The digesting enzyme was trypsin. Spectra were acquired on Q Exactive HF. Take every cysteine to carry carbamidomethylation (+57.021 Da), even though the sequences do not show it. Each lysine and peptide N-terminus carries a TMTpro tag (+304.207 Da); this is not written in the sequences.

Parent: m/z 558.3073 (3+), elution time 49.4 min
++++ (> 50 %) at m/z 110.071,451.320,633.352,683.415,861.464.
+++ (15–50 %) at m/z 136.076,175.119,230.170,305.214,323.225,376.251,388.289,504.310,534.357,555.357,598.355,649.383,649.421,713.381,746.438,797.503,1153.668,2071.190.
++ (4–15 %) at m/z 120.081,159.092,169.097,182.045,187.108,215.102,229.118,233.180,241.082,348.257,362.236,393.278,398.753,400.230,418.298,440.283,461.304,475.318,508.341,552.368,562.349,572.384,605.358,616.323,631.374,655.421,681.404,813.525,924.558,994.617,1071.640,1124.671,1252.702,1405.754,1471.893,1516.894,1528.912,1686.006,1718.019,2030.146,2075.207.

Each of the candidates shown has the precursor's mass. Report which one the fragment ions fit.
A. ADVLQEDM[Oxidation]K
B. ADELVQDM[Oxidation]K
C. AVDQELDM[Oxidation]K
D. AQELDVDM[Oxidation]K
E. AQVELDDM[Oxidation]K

Chosen: D (AQELDVDM[Oxidation]K). b and y ions matched in the spectrum: 4 for A, 4 for B, 5 for C, 8 for D and 5 for E.

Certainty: 0.99
Peak labels: 451.320 (y1), 598.355 (y2), 713.381 (y3), 376.251 (b1), 504.310 (b2), 633.352 (b3), 746.438 (b4), 861.464 (b5), 534.357 (y2-CH4SO), 649.383 (y3-CH4SO), 616.323 (b3-NH3), 348.257 (a1), 605.358 (a3), 305.214 (whole tag)